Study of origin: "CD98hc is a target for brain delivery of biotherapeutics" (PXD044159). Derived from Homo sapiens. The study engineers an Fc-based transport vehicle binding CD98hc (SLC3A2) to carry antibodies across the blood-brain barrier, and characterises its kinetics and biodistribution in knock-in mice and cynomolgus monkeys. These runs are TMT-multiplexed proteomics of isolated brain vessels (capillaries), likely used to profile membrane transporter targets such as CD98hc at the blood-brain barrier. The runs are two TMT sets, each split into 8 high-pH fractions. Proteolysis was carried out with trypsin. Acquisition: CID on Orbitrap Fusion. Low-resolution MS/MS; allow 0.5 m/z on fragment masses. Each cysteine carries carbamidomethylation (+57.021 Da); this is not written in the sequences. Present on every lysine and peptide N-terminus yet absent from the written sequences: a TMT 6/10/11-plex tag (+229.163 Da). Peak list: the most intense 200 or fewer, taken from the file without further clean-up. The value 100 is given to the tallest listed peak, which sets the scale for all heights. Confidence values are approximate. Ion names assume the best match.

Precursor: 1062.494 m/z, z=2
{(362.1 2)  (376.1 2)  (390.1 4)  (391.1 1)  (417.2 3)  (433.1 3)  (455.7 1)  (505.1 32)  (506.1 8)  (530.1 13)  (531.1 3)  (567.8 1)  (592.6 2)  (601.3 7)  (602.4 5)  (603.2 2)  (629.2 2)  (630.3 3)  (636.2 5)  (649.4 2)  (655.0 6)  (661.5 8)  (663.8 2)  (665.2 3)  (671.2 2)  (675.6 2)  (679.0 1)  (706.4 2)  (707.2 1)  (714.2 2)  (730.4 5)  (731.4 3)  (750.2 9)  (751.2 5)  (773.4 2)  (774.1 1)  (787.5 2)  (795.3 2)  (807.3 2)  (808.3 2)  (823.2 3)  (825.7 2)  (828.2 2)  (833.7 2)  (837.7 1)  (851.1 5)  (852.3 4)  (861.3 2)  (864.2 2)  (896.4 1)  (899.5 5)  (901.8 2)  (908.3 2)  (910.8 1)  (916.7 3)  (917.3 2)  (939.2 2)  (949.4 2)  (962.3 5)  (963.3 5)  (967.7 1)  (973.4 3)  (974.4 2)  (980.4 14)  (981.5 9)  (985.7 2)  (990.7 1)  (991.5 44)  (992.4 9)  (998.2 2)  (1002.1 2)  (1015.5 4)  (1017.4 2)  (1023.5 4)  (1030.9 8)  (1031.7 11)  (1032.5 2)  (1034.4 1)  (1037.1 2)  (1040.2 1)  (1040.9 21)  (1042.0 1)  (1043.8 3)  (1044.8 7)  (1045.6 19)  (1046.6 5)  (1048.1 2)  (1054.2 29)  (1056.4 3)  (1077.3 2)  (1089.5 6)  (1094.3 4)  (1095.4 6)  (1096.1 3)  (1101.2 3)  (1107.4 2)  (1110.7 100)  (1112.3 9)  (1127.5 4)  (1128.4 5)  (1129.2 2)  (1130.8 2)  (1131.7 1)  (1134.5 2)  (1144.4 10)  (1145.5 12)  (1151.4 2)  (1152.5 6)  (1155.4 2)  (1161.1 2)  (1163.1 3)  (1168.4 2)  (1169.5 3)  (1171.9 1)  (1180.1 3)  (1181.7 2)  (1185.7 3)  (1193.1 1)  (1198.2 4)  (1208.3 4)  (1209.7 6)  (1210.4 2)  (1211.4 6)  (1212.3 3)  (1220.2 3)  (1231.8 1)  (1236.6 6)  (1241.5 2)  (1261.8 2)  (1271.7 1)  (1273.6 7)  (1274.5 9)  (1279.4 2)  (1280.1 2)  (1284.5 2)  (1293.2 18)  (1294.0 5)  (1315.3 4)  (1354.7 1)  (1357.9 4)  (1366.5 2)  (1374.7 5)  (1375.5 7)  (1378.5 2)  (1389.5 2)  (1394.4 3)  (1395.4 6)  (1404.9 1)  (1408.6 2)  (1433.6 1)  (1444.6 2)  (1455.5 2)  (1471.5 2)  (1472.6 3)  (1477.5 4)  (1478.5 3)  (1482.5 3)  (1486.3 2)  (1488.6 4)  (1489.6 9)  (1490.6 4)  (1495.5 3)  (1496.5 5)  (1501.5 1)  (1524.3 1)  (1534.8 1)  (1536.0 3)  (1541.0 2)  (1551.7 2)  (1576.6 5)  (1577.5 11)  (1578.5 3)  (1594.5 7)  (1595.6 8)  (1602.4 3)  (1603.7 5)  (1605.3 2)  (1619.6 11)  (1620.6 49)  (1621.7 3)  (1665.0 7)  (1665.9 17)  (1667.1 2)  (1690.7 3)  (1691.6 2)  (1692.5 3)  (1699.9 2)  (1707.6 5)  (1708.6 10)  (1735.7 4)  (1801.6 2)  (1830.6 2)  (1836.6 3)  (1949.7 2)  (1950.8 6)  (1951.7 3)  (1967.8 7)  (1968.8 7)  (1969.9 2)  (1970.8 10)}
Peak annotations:
417.2  y3+
530.1  y4+
629.2  y5+
730.4  y6+
973.4  y8+
1144.4  y10+
1273.6  y11+
1488.6  y13+
1619.6  y14+
390.1  b1+
505.1  b2+
636.2  b3+
750.2  b4+
980.4  b6+
1094.3  b7+
1151.4  b8+
1208.3  b9+
1394.4  b10+
1495.5  b11+
1594.5  b12+
1707.6  b13+
1949.7  b15+
1127.5  y10-NH3+
962.3  b6-H2O+
963.3  b6-NH3+
1477.5  b11-H2O+
1576.6  b12-H2O+
1577.5  b12-NH3+
1690.7  b13-NH3+
362.1  a1+
823.2  a5+
1366.5  a10+
1054.2  precursor-NH3++
506.1  b2+ isotope
531.1  y4+ isotope
731.4  y6+ isotope
751.2  b4+ isotope
974.4  y8+ isotope
981.5  b6+ isotope
1578.5  b12-NH3+ isotope
1691.6  b13-NH3+ isotope
First choice: CDMNTENGGWTVIQNR
Chance of being right: 99%
Other contenders: none in contention
Chemical formula: C84[13C]4H139N26[15N]O30S2
Calculated mass: 2122.9727 Da
Intensity explained: 25%
Cleavages seen: 14 of 15
Organism: Homo sapiens
Observed mass: 2122.973 Da
Specificity: one end was not made by the enzyme
Order not shown by the fragments: Q14-N15